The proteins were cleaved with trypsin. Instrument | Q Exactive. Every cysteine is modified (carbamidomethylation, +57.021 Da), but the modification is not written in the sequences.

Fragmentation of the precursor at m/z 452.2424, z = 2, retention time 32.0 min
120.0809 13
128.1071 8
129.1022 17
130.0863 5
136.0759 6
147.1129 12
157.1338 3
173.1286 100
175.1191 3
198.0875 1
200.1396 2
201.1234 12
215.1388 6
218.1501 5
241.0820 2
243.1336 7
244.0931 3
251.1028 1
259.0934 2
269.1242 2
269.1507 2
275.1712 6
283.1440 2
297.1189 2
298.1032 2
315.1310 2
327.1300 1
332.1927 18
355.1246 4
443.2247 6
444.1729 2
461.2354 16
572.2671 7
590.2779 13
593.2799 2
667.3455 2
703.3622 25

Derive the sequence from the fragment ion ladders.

The precursor has m/z 452.2424 and charge 2+, which gives a neutral mass of 902.470 Da.

y series read C-terminus first; origin at water plus a proton (19.018):
y1 147.1129: +128.0951 = K
y2 218.1501: +71.0372 = A
y3 275.1712: +57.0211 = G
y4 332.1927: +57.0215 = G
y5 461.2354: +129.0427 = E
y6 590.2779: +129.0425 = E
y7 703.3622: +113.0843 = L/I
Step from the final y ion to the whole peptide (MH+): 200.12 = a gap that could be L/I + S, or T + V

Putting the steps together: [gap 200.12]LEEGGAK. This is not a full sequence. Each L may be isoleucine.

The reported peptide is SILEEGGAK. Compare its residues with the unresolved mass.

- SI: calculated 200.116, observed 200.12
Calculated mass 902.471 Da; observed 902.470 Da.

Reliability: confident
Fragment ions: 147.11 y1 +K | 218.15 y2 +A | 275.17 y3 +G | 332.19 y4 +G | 461.24 y5 +E | 590.28 y6 +E | 703.36 y7 +L | 201.12 b2 +SI | 129.10 y1-H2O | 130.09 y1-NH3 | 200.14 y2-H2O | 443.22 y5-H2O | 572.27 y6-H2O | 173.13 a2 | 215.14 int LE-CO | 241.08 int EE-H2O | 243.13 int LE | 244.09 int EGG | 259.09 int EE | 315.13 int EGGA